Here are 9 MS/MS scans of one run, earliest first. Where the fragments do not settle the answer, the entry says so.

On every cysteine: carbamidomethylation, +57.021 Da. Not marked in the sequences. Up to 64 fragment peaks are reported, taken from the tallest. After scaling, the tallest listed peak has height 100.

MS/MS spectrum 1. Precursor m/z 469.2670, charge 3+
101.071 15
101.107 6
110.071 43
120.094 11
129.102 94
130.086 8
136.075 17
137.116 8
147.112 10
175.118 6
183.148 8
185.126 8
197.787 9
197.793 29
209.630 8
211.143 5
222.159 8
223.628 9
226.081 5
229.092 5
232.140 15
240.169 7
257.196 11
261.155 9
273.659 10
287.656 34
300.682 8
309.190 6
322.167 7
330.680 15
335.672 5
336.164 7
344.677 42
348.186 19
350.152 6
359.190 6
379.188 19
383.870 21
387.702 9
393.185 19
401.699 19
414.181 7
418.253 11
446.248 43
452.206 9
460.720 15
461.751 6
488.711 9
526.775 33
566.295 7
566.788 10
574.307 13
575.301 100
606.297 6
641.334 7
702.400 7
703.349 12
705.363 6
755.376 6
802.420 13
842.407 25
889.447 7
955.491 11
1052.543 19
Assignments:
mz,ion
575.30,y11++
129.10,b2++
110.07,Imm-H
526.78,y10++
842.41,y8
383.87,y11+++
348.19,y3
1052.54,y10
955.49,y9
257.20,b2
566.79,y11-NH3++
147.11,y1
261.16,y2
130.09,y1-NH3
183.15,int(PL-CO)
641.33,y6
566.30,int(PPLSNG)
240.17,b2-NH3
755.38,y7
606.30,int(PLSNGH)
101.11,a1
211.14,int(PL)
Ranking:
1. KKPPLSNGHVSNK | 99%
PTMs: none | Intensity explained: 47% | Stretches of unproven order: G8-V10

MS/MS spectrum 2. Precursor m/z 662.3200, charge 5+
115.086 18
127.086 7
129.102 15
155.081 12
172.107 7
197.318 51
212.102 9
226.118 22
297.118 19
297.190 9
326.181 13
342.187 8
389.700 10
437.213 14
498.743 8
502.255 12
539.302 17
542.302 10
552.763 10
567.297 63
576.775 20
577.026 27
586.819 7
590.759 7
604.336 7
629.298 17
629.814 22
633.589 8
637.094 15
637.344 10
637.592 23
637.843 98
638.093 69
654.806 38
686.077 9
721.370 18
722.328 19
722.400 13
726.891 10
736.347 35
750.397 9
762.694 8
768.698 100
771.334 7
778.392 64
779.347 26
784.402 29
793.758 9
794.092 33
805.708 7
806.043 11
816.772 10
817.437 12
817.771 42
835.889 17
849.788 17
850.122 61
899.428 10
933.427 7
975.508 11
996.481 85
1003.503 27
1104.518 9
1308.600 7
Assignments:
mz,ion
996.48,y11
778.39,b9
567.30,b6
784.40,y9
1003.50,b11
226.12,int(PGA)
721.37,b8
539.30,a6
437.21,int(PGGPQ)
502.26,b11++
975.51,a11
389.70,b9++
542.30,y5
899.43,y10
212.10,int(PGG)
750.40,a9
1104.52,y22++
297.19,int(PAK)
498.74,y11++
342.19,b3
Ranking:
1. GRQPGAPGGPQPPGSDRN(deam)QCPAKPDGGGAPNGVR | 45%
2. GRQPGAPGGPQPPGSDRNQ(deam)CPAKPDGGGAPNGVR | 30%
3. GRQPGAPGGPQPPGSDRNQCPAKPDGGGAPNGVR as its M+1 isotope | 15%

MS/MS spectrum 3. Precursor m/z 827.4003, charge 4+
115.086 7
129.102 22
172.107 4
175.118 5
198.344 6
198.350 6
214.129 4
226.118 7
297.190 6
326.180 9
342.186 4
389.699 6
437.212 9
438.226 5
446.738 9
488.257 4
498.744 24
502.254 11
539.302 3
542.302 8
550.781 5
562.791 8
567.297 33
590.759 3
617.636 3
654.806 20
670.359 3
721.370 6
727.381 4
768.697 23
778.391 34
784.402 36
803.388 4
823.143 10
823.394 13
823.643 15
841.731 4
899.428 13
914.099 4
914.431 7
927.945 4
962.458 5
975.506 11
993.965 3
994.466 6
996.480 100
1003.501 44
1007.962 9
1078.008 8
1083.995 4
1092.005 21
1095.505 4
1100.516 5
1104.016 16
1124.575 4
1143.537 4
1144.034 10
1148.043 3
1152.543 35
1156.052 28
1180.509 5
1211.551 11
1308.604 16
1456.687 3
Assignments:
mz,ion
996.48,y11
1003.50,b11
784.40,y9
1152.54,y23++
778.39,b9
567.30,b6
1156.05,b23++
498.74,y11++
768.70,y23+++
1092.01,b22++
1104.02,y22++
823.64,precursor-NH3++++ iso2
899.43,y10
823.39,precursor-NH3++++ iso1
502.25,b11++
975.51,a11
1144.03,y23-NH3++
823.14,precursor-NH3++++
437.21,int(PGGPQ)
1007.96,b20++
542.30,y5
562.79,y12++
226.12,int(QP)
914.43,y28+++ iso1
389.70,b9++
721.37,b8
297.19,int(PAK)
550.78,b12++
438.23,b10++
175.12,y1
841.73,b25+++
214.13,b2
1124.58,y12
927.95,b19++
1095.51,y22-NH3++
1143.54,y23-H2O++
342.19,b3
803.39,b24+++
727.38,y8
914.10,y28+++
539.30,a6
1456.69,b16
670.36,y7
617.64,y18+++
Ranking:
1. GRQPGAPGGPQPPGSDRNQCPAKPDGGGAPNGVR | 99%
PTMs: only the fixed ones | Intensity explained: 80% | Stretches of unproven order: G1-R2, P4-A6, P7-G8, P13-D16, R17-Q19, P21-A22, G28-A29, P30-V33

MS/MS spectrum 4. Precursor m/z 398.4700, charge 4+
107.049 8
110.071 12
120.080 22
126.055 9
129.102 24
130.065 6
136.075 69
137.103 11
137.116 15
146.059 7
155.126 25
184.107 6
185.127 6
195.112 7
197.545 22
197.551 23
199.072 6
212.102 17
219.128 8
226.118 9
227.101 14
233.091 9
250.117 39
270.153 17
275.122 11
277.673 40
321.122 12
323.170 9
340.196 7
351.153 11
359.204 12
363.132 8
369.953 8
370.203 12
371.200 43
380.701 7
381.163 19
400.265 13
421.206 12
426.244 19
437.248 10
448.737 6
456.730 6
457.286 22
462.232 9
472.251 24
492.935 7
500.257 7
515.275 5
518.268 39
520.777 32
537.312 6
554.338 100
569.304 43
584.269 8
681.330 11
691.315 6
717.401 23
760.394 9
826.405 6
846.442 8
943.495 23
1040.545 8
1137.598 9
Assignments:
mz,ion
554.34,y5
136.08,Imm-Y
569.30,y10++
277.67,y5++
520.78,y9++
472.25,y8++
129.10,y1-H2O
717.40,y6
943.50,y8
457.29,y4
227.10,int(PE)
400.27,y3
359.20,y6++
421.21,int(PPPE)
1137.60,y10
1040.55,y9
584.27,int(PPPEY)
846.44,y7
195.11,int(PP)
537.31,y5-NH3
Ranking:
1. IPN(deam)KPPPEYPGPRK | 98%
PTMs: deamidation on N3 | Intensity explained: 47% | Stretches of unproven order: I1-K4, P12-K14

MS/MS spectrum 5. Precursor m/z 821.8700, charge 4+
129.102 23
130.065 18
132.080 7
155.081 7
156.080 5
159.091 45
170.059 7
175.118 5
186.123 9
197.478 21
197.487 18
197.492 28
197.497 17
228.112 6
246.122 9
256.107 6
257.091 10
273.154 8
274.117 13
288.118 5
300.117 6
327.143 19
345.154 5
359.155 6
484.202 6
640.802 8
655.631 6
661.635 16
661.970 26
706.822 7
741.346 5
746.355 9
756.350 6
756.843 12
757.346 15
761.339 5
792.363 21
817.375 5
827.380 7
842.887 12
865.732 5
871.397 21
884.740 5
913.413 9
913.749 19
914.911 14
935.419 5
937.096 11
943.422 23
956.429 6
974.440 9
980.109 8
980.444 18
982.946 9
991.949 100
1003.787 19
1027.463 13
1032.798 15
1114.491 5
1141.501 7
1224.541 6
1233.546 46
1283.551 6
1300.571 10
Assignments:
mz,ion
159.09,Imm-W
327.14,b3-H2O
274.12,b2
1300.57,b13
246.12,a2
256.11,b2-H2O
1283.55,b13-NH3
817.38,b8
345.15,b3
175.12,y1
935.42,y19-H2O++
Ranking:
1. WSAEASGKPSPSDPGSGTATM(ox)MNSSSRGSSPTR | 30%
2. WSAEASGKPSPSDPGSGTATMM(ox)NSSSRGSSPTR | 30%
Too few site-determining ions to place the modification firmly.

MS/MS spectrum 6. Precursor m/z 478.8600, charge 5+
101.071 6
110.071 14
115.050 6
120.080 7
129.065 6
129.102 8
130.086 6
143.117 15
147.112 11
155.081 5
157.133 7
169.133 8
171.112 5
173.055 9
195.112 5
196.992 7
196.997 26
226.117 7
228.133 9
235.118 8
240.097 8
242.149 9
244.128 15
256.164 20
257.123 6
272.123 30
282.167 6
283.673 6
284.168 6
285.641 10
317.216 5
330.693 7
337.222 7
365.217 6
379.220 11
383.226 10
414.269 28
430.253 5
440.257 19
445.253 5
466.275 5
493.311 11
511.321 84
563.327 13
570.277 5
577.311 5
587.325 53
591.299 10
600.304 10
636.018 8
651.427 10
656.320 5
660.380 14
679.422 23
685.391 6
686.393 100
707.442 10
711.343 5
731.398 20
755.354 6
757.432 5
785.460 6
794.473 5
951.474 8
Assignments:
mz,ion
511.32,y5
414.27,y4
731.40,y15++
256.16,y5++
110.07,Imm-H
147.11,y1
707.44,y7
228.13,b3
129.10,y1-H2O
636.02,y19+++
226.12,int(PAG)
115.05,b2
101.07,Imm-Q
365.22,int(PPGI)
130.09,y1-NH3
466.28,y9++
794.47,y8
445.25,int(PPHL)
317.22,y3
Ranking:
1. GGLQ(deam)QPPHLPAGPHAHSPVPPGIK | 35%
2. GGLQQ(deam)PPHLPAGPHAHSPVPPGIK | 30%
3. GGLQQPPHLPAGPHAHSPVPPGIK as its M+1 isotope | 25%

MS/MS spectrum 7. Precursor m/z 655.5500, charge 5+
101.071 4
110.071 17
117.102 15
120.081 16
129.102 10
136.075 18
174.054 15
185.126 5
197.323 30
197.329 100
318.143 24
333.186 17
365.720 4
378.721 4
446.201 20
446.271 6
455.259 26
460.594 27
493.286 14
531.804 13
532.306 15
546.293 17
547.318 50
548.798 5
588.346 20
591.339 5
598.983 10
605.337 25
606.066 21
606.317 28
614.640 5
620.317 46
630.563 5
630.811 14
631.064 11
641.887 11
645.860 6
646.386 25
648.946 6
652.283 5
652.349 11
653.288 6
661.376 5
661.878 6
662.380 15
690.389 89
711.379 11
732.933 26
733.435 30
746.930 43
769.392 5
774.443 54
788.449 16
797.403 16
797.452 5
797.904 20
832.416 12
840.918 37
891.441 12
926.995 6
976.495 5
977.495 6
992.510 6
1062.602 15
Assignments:
mz,ion
690.39,b12++
746.93,b13++
840.92,y15++
460.59,b12+++
455.26,y4
605.34,b10++
797.90,y14++ iso1
588.35,y10++
110.07,Imm-H
788.45,b14-H2O++
797.40,y14++
532.31,y9++ iso1
1062.60,y9
531.80,y9++
891.44,y16++
711.38,y12++
129.10,y1-H2O
645.86,y11++
992.51,b18++
661.88,b11++
927.00,b17++
548.80,b9++
797.45,b14++
976.50,y18++
101.07,Imm-Q
Ranking:
1. HRVHAQRPNLIGLTSGDMDLPPREKPPNK | 90%
PTMs: none | Intensity explained: 39% | Stretches of unproven order: H1-N9, G16-D17, P21-K25, P26-K29

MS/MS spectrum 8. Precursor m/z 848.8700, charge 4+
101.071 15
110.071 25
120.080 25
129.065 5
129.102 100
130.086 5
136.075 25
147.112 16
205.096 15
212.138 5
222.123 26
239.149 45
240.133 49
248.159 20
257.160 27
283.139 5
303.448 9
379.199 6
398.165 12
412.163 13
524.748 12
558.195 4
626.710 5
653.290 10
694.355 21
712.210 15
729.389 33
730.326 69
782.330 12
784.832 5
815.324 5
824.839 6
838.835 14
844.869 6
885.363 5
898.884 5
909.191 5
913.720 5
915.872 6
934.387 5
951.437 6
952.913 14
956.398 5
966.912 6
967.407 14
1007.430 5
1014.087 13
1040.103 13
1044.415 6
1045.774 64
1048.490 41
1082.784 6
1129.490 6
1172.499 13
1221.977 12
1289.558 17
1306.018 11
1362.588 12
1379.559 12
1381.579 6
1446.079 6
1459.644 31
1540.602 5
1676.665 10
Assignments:
mz,ion
129.10,y1-H2O
730.33,y13++
240.13,b2-NH3
239.15,b2-H2O
1048.49,y9
1459.64,y13
257.16,b2
110.07,Imm-H
120.08,b2-H2O++
694.36,y6
248.16,y2
1289.56,y22++
147.11,y1
101.07,Imm-Q
967.41,b16++
1172.50,y20++
412.16,int(PGPC)
1362.59,y12
782.33,b20+++
524.75,y9++
653.29,y11++
379.20,y3
951.44,y8
1082.78,b28+++
815.32,b7
130.09,y1-NH3
283.14,int(QPG)
784.83,y27++++
956.40,b25+++
Ranking:
1. KQPGQ(deam)DCPHSCNLLCHPGPCPPCPAFMTK | 55%
2. KQPGQDCPHSCNLLCHPGPCPPCPAFMTK as its M+1 isotope | 40%
The 1 Da shift has two readings: isotope or deamidation.

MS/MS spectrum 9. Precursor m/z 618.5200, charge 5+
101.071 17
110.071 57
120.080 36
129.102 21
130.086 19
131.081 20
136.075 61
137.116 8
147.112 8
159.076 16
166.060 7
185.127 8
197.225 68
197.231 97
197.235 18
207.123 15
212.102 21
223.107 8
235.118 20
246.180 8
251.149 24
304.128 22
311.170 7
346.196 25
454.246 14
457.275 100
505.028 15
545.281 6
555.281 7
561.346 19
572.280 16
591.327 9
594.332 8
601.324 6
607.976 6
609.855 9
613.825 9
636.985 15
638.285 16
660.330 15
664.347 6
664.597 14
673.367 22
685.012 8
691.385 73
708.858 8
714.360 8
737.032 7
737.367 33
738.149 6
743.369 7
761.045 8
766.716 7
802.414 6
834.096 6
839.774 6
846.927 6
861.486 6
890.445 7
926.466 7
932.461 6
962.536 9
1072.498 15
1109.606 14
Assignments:
mz,ion
457.28,y4
691.39,y6
136.08,Imm-Y
110.07,Imm-H
120.08,Imm-F
346.20,y6++
251.15,int(IH)
304.13,b3-H2O
212.10,int(PN)
129.10,y1-H2O
131.08,a2
235.12,int(PH)
130.09,y1-NH3
101.07,Imm-Q
572.28,b5
159.08,b2
207.12,int(PH-CO)
1072.50,b10
1109.61,y10
962.54,y9
246.18,y2
147.11,y1
594.33,y5
311.17,int(PNV)
743.37,b19+++
839.77,y22+++
861.49,y8
545.28,int(PHPNV)
Ranking:
1. ASYIHLQGSDLRPQ(deam)FHQFTAVPHPNVK | 50%
2. ASYIHLQGSDLRPQFHQ(deam)FTAVPHPNVK | 20%
3. ASYIHLQGSDLRPQFHQFTAVPHPNVK as its M+1 isotope | 15%

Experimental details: Derived from Homo sapiens. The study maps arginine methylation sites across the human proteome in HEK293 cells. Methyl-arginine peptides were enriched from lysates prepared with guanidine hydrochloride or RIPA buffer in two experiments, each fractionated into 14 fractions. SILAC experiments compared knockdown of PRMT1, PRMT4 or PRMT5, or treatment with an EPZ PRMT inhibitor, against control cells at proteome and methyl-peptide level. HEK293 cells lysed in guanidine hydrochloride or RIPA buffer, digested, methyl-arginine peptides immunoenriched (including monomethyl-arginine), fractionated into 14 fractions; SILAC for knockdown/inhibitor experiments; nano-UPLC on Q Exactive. Experimental condition: strain: HEK293; material: cells; method: SILAC labelling; fraction: 10. The sample was digested using trypsin. Frag. method: HCD.